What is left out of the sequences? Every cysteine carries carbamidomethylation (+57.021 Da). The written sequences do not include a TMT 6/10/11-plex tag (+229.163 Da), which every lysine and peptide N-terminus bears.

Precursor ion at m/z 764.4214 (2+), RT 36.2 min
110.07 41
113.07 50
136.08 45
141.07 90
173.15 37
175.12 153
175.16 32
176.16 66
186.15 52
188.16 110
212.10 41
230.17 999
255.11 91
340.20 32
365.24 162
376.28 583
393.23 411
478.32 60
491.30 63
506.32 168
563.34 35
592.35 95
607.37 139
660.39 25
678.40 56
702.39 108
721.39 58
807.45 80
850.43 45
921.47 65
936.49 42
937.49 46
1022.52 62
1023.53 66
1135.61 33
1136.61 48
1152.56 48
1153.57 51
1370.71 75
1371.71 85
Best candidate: YLTAEETDK
Match probability: 0.99
Molecular formula: C62[13C]8H112N12[15N]2O23
Calculated monoisotopic mass: 1526.8234 Da
Intensity explained: 75%
Backbone bonds with an ion: 8 of 8
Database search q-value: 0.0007
Protein: Nuclear receptor coactivator 5 (Ncoa5, Q91W39)
Residues: 354-362
Order taken from the database: none
Fragment assignments:
136.08: immonium Y
230.17: cleaved tag
365.24: a1
376.28: y1
393.23: b1
478.32: a2
491.30: y2
506.32: b2
592.35: y3
607.37: b3
660.39: b4-H2O
678.40: b4
721.39: y4
807.45: b5
850.43: y5
921.47: y6
936.49: b6
937.49: b6 iso1
1022.52: y7
1023.53: y7 iso1
1135.61: y8
1152.56: b8
1153.57: b8 iso1

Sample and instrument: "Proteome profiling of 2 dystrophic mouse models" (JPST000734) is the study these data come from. This one is from Mus musculus. Recorded for this sample: strain: C57BL/6 background; material: tibialis anterior muscle; health: mixed: healthy and Duchenne muscular dystrophy models; time: 16 weeks of age; multiplexed genotypes: wild type, mdx, mdx52 (3 mice each); fraction: IEF fraction 30. Digestion protease: trypsin. The measurements used Q Exactive as the mass spectrometer and HCD for fragmentation.